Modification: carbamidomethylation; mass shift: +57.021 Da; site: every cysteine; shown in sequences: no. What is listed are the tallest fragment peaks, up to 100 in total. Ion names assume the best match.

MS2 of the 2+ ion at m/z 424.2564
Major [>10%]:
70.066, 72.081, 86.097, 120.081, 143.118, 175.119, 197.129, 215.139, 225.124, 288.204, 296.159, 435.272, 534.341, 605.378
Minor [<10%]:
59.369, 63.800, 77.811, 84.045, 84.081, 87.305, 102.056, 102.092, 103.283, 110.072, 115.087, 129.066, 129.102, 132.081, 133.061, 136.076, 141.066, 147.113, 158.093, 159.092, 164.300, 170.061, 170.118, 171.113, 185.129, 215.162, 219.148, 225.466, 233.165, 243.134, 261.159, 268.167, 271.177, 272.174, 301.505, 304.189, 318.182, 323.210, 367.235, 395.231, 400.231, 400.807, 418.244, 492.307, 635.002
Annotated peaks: {"72.081": "imm. V", "84.045": "imm. E-18", "86.097": "imm. L/I", "102.056": "a1", "120.081": "imm. F", "143.118": "internal AV-28", "158.093": "y1-17", "171.113": "internal AV", "175.119": "y1", "185.129": "internal LA", "215.139": "a2", "225.124": "b2-18", "233.165": "internal FL-28", "243.134": "b2", "261.159": "internal FL", "271.177": "y2-17", "288.204": "y2", "296.159": "b3-18", "318.182": "internal AVF", "395.231": "b4-18", "418.244": "y3-17", "435.272": "y3", "534.341": "y4", "605.378": "y5"}
ID: ELAVFLR
Certainty: 99%
Molecular formula: C40H66N10O10 | Calculated mass: 846.4963 Da | Precursor mass error: +2.2 ppm | Explained intensity: 76% | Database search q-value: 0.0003 | Neutral mass: 846.498 Da | Residues the ladder does not order: E1-L2

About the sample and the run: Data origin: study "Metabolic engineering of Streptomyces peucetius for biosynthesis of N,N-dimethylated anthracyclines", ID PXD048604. Species sampled: Streptomyces peucetius subsp. caesius. For digestion, trypsin was used. Instrument = Q Exactive HF; fragmentation = HCD.